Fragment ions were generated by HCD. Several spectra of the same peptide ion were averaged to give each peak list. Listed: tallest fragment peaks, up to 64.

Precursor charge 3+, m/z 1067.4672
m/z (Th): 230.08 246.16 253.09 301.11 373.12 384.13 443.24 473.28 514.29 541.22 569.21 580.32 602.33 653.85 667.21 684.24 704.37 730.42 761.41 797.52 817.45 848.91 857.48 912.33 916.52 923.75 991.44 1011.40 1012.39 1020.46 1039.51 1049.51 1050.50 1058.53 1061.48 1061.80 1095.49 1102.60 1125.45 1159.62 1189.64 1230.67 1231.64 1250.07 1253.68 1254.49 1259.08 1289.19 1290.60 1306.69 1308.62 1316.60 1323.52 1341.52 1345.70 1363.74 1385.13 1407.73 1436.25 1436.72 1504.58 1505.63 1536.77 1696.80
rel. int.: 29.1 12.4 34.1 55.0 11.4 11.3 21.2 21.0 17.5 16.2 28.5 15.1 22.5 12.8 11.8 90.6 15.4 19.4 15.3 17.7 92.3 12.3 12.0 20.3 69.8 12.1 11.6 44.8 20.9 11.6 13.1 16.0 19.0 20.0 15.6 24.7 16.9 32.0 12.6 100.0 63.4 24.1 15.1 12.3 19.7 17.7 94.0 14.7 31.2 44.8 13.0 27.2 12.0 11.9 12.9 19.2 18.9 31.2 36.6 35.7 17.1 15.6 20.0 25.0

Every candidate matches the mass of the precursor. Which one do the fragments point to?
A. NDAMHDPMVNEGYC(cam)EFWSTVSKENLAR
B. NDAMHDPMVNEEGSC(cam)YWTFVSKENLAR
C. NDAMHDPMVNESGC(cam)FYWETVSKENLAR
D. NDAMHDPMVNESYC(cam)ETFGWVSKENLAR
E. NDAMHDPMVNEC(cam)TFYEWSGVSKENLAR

Result: D, NDAMHDPMVNESYC(cam)ETFGWVSKENLAR.

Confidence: 99%
Peak assignments: b2 (230.08) | y2 (246.16) | int(HD) (253.09) | b3 (301.11) | int(MHD) (384.13) | y4 (473.28) | a5 (541.22) | b5 (569.21) | y10++ (580.32) | y5 (602.33) | y11++ (653.85) | b6-NH3 (667.21) | b6 (684.24) | y12++ (704.37) | y6 (730.42) | y7 (817.45) | y14++ (848.91) | b8 (912.33) | y8 (916.52) | b9 (1011.40) | b17-H2O++ (1012.39) | parent-NH3+++ (1061.80) | y18++ (1095.49) | y9 (1102.60) | b10 (1125.45) | y10 (1159.62) | y21-H2O++ (1250.07) | b11 (1254.49) | y21++ (1259.08) | y11 (1306.69) | y22++ (1316.60) | b12-H2O (1323.52) | b12 (1341.52) | y23++ (1385.13) | y12 (1407.73) | b13 (1504.58) | y13 (1536.77) | y14 (1696.80)